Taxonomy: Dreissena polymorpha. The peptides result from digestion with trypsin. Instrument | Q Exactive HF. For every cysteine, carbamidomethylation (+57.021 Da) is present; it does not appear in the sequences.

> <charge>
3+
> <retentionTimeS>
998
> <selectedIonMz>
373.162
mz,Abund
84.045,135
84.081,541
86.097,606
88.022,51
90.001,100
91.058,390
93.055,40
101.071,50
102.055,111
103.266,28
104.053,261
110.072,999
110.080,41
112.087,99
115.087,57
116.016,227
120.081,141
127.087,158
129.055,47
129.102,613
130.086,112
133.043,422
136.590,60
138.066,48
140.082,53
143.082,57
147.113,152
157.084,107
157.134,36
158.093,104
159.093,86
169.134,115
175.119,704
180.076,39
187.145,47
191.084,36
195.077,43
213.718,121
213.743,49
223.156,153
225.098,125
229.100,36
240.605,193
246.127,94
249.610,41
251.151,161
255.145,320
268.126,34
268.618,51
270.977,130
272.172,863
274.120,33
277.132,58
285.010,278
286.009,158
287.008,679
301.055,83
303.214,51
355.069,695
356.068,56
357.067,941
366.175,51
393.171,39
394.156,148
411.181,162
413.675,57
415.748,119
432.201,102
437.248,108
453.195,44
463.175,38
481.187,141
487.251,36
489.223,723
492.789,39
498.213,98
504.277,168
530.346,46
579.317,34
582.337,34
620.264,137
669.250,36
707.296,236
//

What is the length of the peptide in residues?
Residues: 9.

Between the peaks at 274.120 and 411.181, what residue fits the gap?
The gap amounts to 137.061; the matching residue is histidine (H) at residue mass 137.059.

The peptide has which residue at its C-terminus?
Arginine [R].

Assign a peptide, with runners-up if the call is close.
{"CLHSMGCPR": "confident"}

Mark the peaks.
L/I immonium (86.097); M immonium (104.053); H immonium (110.072); R-NH3 immonium (112.087); a1 (133.043); y2 2+ (136.590); y1-NH3 (158.093); y1 (175.119); internal-LH-CO (223.156); internal-HS (225.098); b4-H2O 2+ (240.605); a2 (246.127); b4 2+ (249.610); internal-LH (251.151); y2-NH3 (255.145); y2 (272.172); b2 (274.120); b3-H2O (393.171); b3 (411.181); y7-H2O 2+ (413.675); y3 (432.201); b8-H2O 2+ (463.175); y4 (489.223); b4 (498.213); y5 (620.264); y6 (707.296)

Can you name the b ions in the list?
b2, b3 and b4.

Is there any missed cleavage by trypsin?
There are none.